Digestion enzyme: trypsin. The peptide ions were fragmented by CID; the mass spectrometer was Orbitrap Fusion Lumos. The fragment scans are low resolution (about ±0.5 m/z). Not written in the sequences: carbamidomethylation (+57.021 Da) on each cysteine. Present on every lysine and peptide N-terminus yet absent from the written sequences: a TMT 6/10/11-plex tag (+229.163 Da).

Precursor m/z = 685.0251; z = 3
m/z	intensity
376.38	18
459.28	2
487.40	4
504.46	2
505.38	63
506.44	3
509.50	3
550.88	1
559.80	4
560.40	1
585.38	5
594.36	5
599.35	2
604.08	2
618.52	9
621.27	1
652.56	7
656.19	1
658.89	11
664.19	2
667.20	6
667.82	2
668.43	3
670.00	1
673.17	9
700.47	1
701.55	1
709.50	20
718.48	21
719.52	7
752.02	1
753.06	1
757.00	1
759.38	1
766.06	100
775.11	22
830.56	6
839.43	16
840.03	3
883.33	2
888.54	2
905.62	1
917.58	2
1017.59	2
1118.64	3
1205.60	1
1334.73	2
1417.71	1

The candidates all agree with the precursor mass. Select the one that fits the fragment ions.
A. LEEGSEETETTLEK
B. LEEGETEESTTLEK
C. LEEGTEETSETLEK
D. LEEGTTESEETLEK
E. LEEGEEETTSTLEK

LEEGTEETSETLEK, choice C.

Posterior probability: 99%
Identified fragments: 376.38 = y1, 505.38 = y2, 618.52 = y3, 888.54 = b6, 1017.59 = b7, 509.50 = b7²⁺, 1118.64 = b8, 559.80 = b8²⁺, 1334.73 = b10, 775.11 = b12²⁺, 839.43 = b13²⁺, 487.40 = y2-H2O, 594.36 = b9-H2O²⁺, 658.89 = b10-H2O²⁺, 709.50 = b11-H2O²⁺, 766.06 = b12-H2O²⁺, 506.44 = y2 13C